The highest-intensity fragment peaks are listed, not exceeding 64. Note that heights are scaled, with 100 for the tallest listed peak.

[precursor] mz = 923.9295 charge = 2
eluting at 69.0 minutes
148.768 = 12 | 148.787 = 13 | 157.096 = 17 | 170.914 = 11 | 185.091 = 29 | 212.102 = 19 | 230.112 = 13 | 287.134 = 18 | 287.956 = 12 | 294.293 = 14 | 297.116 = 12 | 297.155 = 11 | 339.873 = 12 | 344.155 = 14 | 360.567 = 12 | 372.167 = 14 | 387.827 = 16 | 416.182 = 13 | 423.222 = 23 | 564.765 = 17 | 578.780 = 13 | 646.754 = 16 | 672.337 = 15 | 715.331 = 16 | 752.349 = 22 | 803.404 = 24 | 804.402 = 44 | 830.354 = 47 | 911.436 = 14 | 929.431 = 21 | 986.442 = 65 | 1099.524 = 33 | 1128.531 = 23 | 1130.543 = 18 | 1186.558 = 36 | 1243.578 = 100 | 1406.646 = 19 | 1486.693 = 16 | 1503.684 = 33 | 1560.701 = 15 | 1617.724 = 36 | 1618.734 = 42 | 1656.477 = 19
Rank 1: (cam)-ATGGPYGSLGVDYEFEK (confidence 65%)
Precursor neutral mass: 1845.844 Da
Assignments:
148.768 = 12 (?) | 148.787 = 13 (?) | 157.096 = 17 (int GV) | 170.914 = 11 (?) | 185.091 = 29 (?) | 212.102 = 19 (b2-H2O) | 230.112 = 13 (b2) | 287.134 = 18 (b3) | 287.956 = 12 (?) | 294.293 = 14 (?) | 297.116 = 12 (?) | 297.155 = 11 (?) | 339.873 = 12 (?) | 344.155 = 14 (b4) | 360.567 = 12 (?) | 372.167 = 14 (?) | 387.827 = 16 (?) | 416.182 = 13 (?) | 423.222 = 23 (y3) | 564.765 = 17 (?) | 578.780 = 13 (?) | 646.754 = 16 (?) | 672.337 = 15 (?) | 715.331 = 16 (y5) | 752.349 = 22 (y13^2) | 803.404 = 24 (?) | 804.402 = 44 (?) | 830.354 = 47 (y6) | 911.436 = 14 (?) | 929.431 = 21 (?) | 986.442 = 65 (y8) | 1099.524 = 33 (y9) | 1128.531 = 23 (?) | 1130.543 = 18 (?) | 1186.558 = 36 (y10) | 1243.578 = 100 (y11) | 1406.646 = 19 (y12) | 1486.693 = 16 (?) | 1503.684 = 33 (y13) | 1560.701 = 15 (y14) | 1617.724 = 36 (y15) | 1618.734 = 42 (y15 iso1) | 1656.477 = 19 (?)

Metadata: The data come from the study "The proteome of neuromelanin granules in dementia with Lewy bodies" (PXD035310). Material from Homo sapiens was analysed. Enzyme used for proteolysis: trypsin. Instrument: Orbitrap Fusion Lumos; fragmentation: HCD.